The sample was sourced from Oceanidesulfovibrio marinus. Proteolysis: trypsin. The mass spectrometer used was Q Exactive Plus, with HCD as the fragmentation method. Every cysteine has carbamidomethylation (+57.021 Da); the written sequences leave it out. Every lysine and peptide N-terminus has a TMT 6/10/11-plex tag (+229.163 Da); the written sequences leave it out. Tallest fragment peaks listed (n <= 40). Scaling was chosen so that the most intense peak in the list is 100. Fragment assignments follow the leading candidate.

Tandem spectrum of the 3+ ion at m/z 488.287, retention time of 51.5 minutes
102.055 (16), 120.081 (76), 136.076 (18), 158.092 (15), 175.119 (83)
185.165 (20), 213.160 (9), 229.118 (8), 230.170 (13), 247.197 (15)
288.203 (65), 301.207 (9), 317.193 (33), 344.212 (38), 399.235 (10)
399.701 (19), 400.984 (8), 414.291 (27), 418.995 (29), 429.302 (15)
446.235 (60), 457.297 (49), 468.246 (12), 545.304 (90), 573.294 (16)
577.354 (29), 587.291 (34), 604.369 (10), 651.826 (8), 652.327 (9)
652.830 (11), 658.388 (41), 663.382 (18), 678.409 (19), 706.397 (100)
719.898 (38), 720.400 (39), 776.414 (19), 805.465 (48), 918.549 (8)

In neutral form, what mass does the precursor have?
Neutral mass: 1461.839 Da; formula: (m/z − 1.00728) × 3.

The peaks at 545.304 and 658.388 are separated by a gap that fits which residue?
The observed gap, 113.084, agrees with the residue mass of leucine or isoleucine (L/I), 113.084.

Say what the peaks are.
ion	m/z
y1	175.12
y3	317.19
y4	446.24
y5	545.30
y6	658.39
b1	301.21
b2	414.29
b3	577.35
b4	706.40
b5	805.47
b6	918.55
y1-NH3	158.09
int VI-CO	185.17
int VI	213.16
int EV	229.12
imm(E)	102.06
imm(Y)	136.08
tag ion	230.17

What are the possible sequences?
ALYEVIVEAAR, 99%